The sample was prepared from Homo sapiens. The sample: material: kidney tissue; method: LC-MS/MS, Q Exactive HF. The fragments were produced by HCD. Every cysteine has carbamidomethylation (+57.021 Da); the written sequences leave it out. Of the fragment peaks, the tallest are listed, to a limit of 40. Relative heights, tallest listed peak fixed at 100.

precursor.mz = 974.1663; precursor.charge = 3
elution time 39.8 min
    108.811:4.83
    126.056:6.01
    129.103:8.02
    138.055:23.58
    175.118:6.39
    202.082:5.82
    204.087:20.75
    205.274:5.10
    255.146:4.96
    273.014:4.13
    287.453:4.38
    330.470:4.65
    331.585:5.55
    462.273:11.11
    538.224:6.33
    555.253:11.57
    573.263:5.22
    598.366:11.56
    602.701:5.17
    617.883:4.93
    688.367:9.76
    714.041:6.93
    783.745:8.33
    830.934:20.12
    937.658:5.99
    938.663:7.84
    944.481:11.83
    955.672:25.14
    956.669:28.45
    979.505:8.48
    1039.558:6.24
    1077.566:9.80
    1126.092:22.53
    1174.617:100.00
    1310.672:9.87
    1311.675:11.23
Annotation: 175.12 -> y1 +R, 598.37 -> y5, 1039.56 -> y9, 1310.67 -> y12 +PSS, 830.93 -> y16²⁺, 979.51 -> y19²⁺ +APE, 1077.57 -> y21²⁺ +PV, 1126.09 -> y22²⁺ +P, 1174.62 -> y23²⁺ +P, 202.08 -> b3 +GGS, 573.26 -> b7, 555.25 -> b7-H2O, 462.27 -> int PPPVA, 1311.68 -> y12 M+1
Possible peptides: {"GGSVGSQPPPVAPEPGPVPSSPSQEPPTKR": "90%"}
Mass error: +1.5 ppm | Bond coverage: 10 of 29 | Protein match: UBX domain-containing protein 1 (UBXN1, Q04323) | Position in protein: 180-209 | Species: Homo sapiens | Measured neutral mass: 2919.477 Da | Order taken from the database: G1-S3, V4-Q7, P10-V11, A12-E14, P15-V18, P19-S21, P22-E25, P26-K29